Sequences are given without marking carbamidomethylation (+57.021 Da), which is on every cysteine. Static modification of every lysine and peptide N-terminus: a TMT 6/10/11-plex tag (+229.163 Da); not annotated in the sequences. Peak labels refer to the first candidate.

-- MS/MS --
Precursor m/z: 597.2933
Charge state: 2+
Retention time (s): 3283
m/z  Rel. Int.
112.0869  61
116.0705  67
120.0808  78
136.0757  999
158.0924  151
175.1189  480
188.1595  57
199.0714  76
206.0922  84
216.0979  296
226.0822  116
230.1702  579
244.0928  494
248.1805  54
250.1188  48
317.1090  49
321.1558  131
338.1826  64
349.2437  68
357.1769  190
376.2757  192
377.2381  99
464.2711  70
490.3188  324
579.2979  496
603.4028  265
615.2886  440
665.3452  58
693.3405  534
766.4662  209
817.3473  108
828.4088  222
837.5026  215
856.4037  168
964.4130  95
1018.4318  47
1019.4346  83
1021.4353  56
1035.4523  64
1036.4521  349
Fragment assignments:
ion	m/z
y1	175.1189
y2	338.1826
y4	615.2886
y6	817.3473
b1	377.2381
b2	464.2711
b3	579.2979
b4	693.3405
b5	856.4037
y1-NH3	158.0924
y2-NH3	321.1558
a1	349.2437
a4	665.3452
a5	828.4088
internal SDN	317.1090
R-NH3 immonium	112.0869
F immonium	120.0808
Y immonium	136.0757
cleaved tag	230.1702
Best candidate: FSDNYYR, probability 99%
Formula: C52[13C]4H77N12[15N]O16
Monoisotopic mass: 1192.5716 Da
Mass error: +0.4 ppm
Intensity explained: 59%
Protein match: Transcription initiation factor TFIID subunit 2 (TAF2, Q6P1X5)
Neutral mass: 1192.572 Da
Order not fixed by the main ion series: none

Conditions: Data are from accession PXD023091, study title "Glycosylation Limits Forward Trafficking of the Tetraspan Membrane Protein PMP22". The biological source of the sample is Homo sapiens. The sample: strain: HEK293; material: cell lysate; treatment: anti-myc co-immunoprecipitation (PMP22 bait); extract: anti-myc immunoprecipitate; method: TMT 6-plex, MudPIT LC-MS/MS. The digesting enzyme was trypsin. Method used for fragmentation: HCD.